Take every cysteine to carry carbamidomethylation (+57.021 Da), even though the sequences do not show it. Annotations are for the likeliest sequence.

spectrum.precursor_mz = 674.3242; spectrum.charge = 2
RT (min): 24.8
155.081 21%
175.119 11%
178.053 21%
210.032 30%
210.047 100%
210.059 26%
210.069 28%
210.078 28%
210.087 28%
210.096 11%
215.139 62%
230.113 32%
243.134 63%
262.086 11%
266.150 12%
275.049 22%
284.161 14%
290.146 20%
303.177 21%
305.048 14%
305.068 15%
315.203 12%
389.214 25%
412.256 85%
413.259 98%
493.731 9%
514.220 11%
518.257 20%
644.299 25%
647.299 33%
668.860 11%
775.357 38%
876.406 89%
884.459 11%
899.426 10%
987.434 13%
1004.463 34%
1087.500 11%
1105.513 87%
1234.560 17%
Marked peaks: 290.146 = y2+, 389.214 = y3+, 518.257 = y4+, 647.299 = y5+, 775.357 = y6+, 876.406 = y7+, 1004.463 = y8+, 1105.513 = y9+, 1234.560 = y10+, 243.134 = b2+, 987.434 = y8-NH3+, 493.731 = y8-H2O++, 1087.500 = y9-H2O+, 215.139 = a2+, 230.113 = int TQ
Candidate: IETQTQEEVRD (near certain)
Mods: none
Molecular formula: C54H90N16O24
Error: +1.8 ppm
Share of listed intensity explained: 45%
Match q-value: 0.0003
Peptide ends: one end was not made by the enzyme
Order not fixed by the main ion series: R10-D11

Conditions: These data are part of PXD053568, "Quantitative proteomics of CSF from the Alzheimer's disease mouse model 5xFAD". In terms of species, the sample is from Mus musculus. Experimental condition: material: cerebrospinal fluid. Digestion of the proteins employed trypsin. Measured on Q Exactive HF (HCD).